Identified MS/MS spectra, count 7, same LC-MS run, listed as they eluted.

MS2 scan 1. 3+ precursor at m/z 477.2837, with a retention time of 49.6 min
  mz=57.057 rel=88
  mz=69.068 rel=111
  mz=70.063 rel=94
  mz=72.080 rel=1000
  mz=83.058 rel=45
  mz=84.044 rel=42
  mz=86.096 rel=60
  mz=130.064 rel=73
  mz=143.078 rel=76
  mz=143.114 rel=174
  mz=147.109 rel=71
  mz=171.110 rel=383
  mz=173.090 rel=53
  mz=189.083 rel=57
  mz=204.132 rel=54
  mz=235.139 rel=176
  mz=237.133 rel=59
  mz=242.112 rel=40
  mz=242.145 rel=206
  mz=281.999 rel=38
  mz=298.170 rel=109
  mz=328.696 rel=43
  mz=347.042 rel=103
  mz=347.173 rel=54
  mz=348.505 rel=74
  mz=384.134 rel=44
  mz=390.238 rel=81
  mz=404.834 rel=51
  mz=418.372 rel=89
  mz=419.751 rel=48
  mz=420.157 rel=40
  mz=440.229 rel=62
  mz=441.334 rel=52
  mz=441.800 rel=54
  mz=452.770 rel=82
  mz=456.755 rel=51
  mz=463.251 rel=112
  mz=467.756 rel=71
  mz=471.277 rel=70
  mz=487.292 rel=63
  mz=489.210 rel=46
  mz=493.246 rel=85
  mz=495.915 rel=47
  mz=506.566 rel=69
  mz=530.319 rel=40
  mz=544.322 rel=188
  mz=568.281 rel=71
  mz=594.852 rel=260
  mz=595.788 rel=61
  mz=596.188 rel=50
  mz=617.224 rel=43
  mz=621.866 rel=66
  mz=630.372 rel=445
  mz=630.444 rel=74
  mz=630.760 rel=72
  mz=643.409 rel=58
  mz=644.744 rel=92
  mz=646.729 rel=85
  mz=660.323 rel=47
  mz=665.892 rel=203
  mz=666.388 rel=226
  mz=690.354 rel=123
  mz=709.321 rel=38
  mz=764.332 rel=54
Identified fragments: {"530.32": "y4", "643.41": "y5", "544.32": "y10 2+", "594.85": "y11 2+", "630.37": "y12 2+", "665.89": "y13 2+", "171.11": "b2", "242.15": "b3", "621.87": "y12-NH3 2+", "143.11": "a2", "471.28": "precursor-H2O 3+", "173.09": "int(AT)", "189.08": "int(ST)", "72.08": "imm V", "84.04": "imm E-H2O", "86.10": "imm L/I", "666.39": "y13 2+ iso1"}
Possible peptides:
- VAATASTGKLELLR - highly likely
Matched intensity: 52%
Backbone bonds with an ion: 6 of 13

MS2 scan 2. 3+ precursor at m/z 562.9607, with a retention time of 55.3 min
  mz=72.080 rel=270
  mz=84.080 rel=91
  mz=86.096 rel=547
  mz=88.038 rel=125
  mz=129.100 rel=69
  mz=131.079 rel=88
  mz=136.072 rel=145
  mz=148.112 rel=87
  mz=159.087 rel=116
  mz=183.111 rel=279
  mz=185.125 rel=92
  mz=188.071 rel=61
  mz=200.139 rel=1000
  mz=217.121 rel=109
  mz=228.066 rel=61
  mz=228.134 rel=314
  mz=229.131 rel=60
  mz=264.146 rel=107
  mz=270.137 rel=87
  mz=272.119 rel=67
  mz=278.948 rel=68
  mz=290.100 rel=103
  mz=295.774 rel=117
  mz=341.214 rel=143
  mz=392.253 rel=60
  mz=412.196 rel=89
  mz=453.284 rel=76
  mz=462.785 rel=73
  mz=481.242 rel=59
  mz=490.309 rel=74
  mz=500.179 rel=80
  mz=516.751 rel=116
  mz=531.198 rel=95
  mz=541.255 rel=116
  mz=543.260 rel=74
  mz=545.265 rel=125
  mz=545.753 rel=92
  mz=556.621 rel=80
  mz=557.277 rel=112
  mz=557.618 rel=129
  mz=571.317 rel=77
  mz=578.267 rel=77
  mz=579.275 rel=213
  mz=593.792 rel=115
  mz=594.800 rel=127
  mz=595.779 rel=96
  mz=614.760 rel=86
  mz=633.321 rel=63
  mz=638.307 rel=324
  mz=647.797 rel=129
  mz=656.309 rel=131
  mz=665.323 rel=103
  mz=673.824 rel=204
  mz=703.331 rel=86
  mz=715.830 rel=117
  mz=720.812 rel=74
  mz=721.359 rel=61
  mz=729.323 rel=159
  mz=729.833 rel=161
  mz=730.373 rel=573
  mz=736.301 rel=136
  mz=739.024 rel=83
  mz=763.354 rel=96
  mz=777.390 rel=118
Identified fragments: {"481.24": "y8 2+", "516.75": "y9 2+", "545.27": "y10 2+", "594.80": "y11 2+", "638.31": "y12 2+", "673.82": "y13 2+", "730.37": "y14 2+", "228.13": "b2", "341.21": "b3", "665.32": "y13-NH3 2+", "721.36": "y14-H2O 2+", "200.14": "a2", "557.28": "precursor-NH3 3+", "72.08": "imm V", "84.08": "imm K-NH3", "86.10": "imm L/I", "88.04": "imm D"}
Possible peptides:
- NILASVGADADEDRIK - highly likely
Matched intensity: 47%
Backbone bonds with an ion: 7 of 15

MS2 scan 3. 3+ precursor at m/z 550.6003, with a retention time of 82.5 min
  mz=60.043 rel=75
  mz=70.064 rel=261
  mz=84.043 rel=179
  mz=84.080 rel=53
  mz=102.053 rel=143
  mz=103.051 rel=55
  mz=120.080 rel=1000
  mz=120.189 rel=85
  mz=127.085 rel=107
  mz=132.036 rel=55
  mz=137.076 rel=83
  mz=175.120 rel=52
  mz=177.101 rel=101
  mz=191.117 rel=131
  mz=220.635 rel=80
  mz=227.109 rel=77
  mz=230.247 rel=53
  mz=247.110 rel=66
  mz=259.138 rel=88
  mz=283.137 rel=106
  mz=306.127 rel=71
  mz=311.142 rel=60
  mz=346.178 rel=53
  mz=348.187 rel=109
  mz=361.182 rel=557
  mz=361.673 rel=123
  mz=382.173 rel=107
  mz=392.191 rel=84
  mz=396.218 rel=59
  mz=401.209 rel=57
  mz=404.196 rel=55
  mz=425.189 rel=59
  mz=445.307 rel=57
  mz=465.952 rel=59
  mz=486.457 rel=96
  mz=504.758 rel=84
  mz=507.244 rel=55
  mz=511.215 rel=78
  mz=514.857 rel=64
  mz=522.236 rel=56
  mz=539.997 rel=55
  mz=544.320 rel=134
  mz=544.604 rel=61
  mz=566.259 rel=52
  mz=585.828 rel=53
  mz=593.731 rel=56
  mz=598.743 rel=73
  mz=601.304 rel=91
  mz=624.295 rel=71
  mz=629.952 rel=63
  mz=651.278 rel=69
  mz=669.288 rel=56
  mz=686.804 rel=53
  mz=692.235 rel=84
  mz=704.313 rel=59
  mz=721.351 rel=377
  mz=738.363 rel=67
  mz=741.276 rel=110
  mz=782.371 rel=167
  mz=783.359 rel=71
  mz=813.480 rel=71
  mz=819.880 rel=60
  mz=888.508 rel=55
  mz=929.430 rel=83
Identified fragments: {"348.19": "y3", "624.30": "y5", "721.35": "y6", "361.18": "y6 2+", "311.14": "b2", "382.17": "b3", "782.37": "b7", "929.43": "b8", "704.31": "y6-NH3", "544.60": "precursor-H2O 3+", "60.04": "imm S", "70.06": "imm P", "84.04": "imm E-H2O", "84.08": "imm K-NH3", "102.05": "imm E", "120.08": "imm F"}
Possible peptides:
- FYAISAEFPEFSNK - highly likely
Matched intensity: 49%
Backbone bonds with an ion: 6 of 13

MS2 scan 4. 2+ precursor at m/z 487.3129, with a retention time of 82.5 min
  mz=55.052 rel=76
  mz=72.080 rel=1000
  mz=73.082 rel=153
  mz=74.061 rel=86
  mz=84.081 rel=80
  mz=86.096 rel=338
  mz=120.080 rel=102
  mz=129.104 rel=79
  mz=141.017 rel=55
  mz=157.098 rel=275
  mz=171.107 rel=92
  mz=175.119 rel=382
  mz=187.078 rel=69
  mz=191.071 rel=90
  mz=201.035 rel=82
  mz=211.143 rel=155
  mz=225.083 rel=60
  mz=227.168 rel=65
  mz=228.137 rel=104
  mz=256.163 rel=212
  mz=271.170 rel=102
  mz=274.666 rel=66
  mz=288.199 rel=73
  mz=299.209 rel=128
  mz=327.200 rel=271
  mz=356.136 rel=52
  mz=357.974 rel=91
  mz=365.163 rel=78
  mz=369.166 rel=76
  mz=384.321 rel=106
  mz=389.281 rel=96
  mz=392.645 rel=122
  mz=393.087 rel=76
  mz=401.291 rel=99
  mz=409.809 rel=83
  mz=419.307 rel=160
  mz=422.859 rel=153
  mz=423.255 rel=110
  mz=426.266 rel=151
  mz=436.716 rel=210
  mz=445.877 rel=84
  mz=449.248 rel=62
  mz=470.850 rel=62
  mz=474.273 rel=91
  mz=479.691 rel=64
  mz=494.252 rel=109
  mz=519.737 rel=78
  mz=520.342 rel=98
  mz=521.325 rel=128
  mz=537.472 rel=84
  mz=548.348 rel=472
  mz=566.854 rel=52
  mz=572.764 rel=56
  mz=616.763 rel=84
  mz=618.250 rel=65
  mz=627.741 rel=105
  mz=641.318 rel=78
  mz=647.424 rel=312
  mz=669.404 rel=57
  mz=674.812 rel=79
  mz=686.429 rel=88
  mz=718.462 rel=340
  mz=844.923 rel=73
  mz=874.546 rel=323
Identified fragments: {"175.12": "y1", "288.20": "y2", "401.29": "y3", "548.35": "y4", "647.42": "y5", "718.46": "y6", "874.55": "y8", "157.10": "b2", "256.16": "b3", "327.20": "b4", "426.27": "b5", "686.43": "b7", "129.10": "a2", "299.21": "a4", "72.08": "imm V", "86.10": "imm L/I", "120.08": "imm F", "73.08": "imm V iso1"}
Possible peptides:
- VGVAVFLLR - almost certain
Matched intensity: 54%
Backbone bonds with an ion: 8 of 8

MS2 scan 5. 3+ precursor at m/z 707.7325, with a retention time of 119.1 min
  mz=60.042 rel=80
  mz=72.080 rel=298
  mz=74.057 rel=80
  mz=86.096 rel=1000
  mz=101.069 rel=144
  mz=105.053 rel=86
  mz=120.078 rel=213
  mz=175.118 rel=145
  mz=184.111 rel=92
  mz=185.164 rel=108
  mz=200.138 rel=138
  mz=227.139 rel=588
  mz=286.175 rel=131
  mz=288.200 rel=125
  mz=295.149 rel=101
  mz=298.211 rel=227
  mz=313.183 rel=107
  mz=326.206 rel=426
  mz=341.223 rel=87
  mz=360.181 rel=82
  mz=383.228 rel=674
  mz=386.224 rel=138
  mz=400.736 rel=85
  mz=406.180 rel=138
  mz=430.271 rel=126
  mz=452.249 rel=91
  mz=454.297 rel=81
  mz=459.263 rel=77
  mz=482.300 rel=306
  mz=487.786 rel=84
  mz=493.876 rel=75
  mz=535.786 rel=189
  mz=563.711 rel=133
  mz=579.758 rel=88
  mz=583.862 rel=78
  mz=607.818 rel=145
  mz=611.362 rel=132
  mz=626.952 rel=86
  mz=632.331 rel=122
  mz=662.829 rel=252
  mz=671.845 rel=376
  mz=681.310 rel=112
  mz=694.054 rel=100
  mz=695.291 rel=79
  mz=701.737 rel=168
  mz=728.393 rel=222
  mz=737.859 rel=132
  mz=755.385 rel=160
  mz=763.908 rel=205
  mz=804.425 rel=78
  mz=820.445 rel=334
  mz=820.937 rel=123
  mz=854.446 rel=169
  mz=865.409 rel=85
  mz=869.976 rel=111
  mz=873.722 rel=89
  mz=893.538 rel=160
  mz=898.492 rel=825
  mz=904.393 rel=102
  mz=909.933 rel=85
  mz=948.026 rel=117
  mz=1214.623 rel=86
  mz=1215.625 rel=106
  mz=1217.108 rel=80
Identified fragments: {"175.12": "y1", "288.20": "y2", "430.27": "y4", "535.79": "y9 2+", "1214.62": "y11", "607.82": "y11 2+", "671.85": "y12 2+", "728.39": "y13 2+", "763.91": "y14 2+", "820.45": "y15 2+", "869.98": "y16 2+", "898.49": "y17 2+", "948.03": "y18 2+", "227.14": "b2", "326.21": "b3", "383.23": "b4", "482.30": "b5", "755.39": "y14-NH3 2+", "298.21": "a3", "454.30": "a5", "701.74": "precursor-H2O 3+", "72.08": "imm V", "86.10": "imm L/I", "101.07": "imm Q", "120.08": "imm F", "1215.63": "y11 iso1"}
Possible peptides:
- [Acetyl]-ALVGVLALQGSFNEHIAALR - almost certain
Matched intensity: 65%
Backbone bonds with an ion: 12 of 19

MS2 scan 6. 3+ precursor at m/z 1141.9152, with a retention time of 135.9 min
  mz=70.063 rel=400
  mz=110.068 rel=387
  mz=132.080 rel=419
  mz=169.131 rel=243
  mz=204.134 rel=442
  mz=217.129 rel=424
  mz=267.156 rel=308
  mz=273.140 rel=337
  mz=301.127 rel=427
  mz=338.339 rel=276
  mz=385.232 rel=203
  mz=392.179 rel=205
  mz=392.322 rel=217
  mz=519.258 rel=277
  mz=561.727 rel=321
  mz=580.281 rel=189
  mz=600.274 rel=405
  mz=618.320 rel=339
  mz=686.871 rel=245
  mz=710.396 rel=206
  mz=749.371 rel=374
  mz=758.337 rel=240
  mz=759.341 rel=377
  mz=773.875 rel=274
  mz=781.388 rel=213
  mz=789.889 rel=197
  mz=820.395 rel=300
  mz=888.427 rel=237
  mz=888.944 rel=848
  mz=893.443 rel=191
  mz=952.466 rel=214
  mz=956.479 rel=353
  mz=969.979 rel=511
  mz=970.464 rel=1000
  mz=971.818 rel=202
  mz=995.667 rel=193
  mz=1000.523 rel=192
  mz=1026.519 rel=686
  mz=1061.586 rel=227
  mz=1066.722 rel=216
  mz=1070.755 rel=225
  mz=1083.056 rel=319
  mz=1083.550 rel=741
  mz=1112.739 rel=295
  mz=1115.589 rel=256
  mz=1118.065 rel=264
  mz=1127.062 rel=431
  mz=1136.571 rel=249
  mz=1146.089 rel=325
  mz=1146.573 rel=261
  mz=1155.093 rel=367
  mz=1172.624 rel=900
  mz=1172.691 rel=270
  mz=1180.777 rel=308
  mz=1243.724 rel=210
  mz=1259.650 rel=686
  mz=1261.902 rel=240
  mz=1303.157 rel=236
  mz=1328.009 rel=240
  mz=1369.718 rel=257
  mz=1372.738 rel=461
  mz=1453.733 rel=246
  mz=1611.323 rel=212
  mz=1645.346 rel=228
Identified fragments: {"204.13": "y2", "519.26": "y4", "618.32": "y5", "749.37": "y6", "820.40": "y7", "1115.59": "y10", "1172.62": "y11", "1259.65": "y12", "1372.74": "y13", "686.87": "y13 2+", "301.13": "b2", "600.27": "b5", "758.34": "b7", "781.39": "b14 2+", "888.43": "b16 2+", "969.98": "b17 2+", "1026.52": "b18 2+", "1083.06": "b19 2+", "1155.09": "b21 2+", "1000.52": "y9-H2O", "1118.07": "b20-NH3 2+", "1146.09": "b21-H2O 2+", "1146.57": "b21-NH3 2+", "273.14": "a2", "392.18": "int(DYI)", "70.06": "imm P", "1083.55": "b19 2+ iso1"}
Possible peptides:
- HYADLSAKPFFNGLVDYIISGPVVAMVWEGK - almost certain
Matched intensity: 48%
Backbone bonds with an ion: 15 of 30

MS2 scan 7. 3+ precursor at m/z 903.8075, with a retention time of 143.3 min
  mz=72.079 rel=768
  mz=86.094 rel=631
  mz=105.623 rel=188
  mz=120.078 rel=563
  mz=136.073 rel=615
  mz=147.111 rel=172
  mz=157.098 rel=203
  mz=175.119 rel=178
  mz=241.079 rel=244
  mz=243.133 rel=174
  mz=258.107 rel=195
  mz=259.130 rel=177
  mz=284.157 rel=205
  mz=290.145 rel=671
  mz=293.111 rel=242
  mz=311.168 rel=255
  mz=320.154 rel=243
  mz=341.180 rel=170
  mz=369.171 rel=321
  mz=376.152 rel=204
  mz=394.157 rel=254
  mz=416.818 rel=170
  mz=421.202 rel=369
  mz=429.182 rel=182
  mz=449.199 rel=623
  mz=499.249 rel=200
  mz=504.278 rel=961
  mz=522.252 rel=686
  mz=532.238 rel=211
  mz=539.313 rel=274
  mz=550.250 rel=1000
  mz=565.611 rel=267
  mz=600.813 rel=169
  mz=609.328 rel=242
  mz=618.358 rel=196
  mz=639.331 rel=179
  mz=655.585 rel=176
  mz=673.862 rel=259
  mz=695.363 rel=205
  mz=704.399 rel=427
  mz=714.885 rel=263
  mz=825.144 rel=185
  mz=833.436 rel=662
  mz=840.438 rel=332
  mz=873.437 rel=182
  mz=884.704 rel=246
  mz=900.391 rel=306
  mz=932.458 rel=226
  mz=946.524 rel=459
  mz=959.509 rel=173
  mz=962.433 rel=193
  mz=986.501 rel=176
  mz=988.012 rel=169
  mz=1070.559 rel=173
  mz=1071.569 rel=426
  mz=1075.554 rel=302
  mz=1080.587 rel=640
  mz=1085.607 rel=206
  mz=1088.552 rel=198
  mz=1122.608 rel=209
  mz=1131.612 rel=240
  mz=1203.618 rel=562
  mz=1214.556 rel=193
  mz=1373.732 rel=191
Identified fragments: {"175.12": "y1", "290.15": "y2", "504.28": "y4", "704.40": "y6", "833.44": "y7", "946.52": "y8", "1075.55": "y9", "1203.62": "y10", "1373.73": "y12", "1080.59": "y20 2+", "157.10": "b2", "320.15": "b3", "449.20": "b4", "550.25": "b5", "1088.55": "b11", "1071.57": "y20-H2O 2+", "1122.61": "y21-NH3 2+", "532.24": "b5-H2O", "1070.56": "b11-H2O", "522.25": "a5", "243.13": "int(EL)", "258.11": "int(QE)", "293.11": "int(YE)", "72.08": "imm V", "86.09": "imm L/I", "120.08": "imm F", "136.07": "imm Y"}
Possible peptides:
- GVYETPGGTILFTAVQELESLTLDR - almost certain
Matched intensity: 60%
Backbone bonds with an ion: 14 of 24

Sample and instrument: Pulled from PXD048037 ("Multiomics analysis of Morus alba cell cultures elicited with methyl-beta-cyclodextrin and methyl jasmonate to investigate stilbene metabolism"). The sample is from Morus alba. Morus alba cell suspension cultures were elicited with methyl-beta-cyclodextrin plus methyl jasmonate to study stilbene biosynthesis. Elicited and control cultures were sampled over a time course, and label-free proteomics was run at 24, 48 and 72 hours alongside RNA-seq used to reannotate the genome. Conditions of this sample: material: suspension culture cells; extract: total protein, phenol extraction, tryptic digest. The protease used was trypsin. Instrument used: 6550 iFunnel Q-TOF LC/MS. Fragmentation used: CID.